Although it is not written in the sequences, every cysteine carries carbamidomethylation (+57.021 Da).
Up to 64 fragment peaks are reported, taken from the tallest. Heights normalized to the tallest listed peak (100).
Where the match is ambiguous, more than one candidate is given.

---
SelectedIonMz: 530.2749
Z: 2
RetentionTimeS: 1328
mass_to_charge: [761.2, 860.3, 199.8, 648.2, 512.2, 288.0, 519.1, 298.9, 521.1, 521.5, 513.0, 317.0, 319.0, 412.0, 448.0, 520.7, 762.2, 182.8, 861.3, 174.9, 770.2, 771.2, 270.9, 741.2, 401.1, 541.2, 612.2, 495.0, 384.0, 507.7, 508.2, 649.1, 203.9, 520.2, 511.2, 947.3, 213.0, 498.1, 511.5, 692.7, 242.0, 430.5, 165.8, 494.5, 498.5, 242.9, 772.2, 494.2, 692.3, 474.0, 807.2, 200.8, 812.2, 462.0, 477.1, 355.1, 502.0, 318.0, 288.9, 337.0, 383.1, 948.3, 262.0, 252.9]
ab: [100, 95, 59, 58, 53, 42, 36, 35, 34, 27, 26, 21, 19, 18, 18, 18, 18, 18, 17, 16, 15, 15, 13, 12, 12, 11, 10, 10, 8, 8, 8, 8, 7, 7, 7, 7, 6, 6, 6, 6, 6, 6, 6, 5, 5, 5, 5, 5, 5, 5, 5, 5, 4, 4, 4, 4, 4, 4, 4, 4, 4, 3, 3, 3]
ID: AQVLEAEGSR (99%)
Modifications: none; Calculated mass: 1058.5356 Da; Precursor mass error: -0.4 ppm; Matched intensity: 63%; Bonds covered: 9 of 9; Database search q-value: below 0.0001; Measured neutral mass: 1058.535 Da
Fragment ions: [(761.2, "y7"), (860.3, "y8"), (199.8, "b2"), (648.2, "y6"), (519.1, "y5"), (298.9, "b3"), (521.1, "precursor-H2O^2"), (319.0, "y3"), (412.0, "b4"), (448.0, "y4"), (762.2, "y7 isotope"), (182.8, "b2-NH3"), (861.3, "y8 isotope"), (174.9, "y1"), (770.2, "a8"), (270.9, "a3"), (741.2, "b7"), (541.2, "b5"), (612.2, "b6"), (384.0, "a4"), (649.1, "y6 isotope"), (520.2, "y5 isotope"), (494.5, "y9^2"), (502.0, "y5-NH3"), (262.0, "y2")]

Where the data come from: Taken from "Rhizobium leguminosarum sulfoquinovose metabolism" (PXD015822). This sample is of Rhizobium cf. leguminosarum origin. Conditions of this sample: material: whole cell lysate; treatment: sulfoquinovose. Enzyme: trypsin. Tandem mass spectra were obtained on LTQ Orbitrap Elite by means of CID fragmentation. Expect fragment mass errors of up to 0.5 m/z.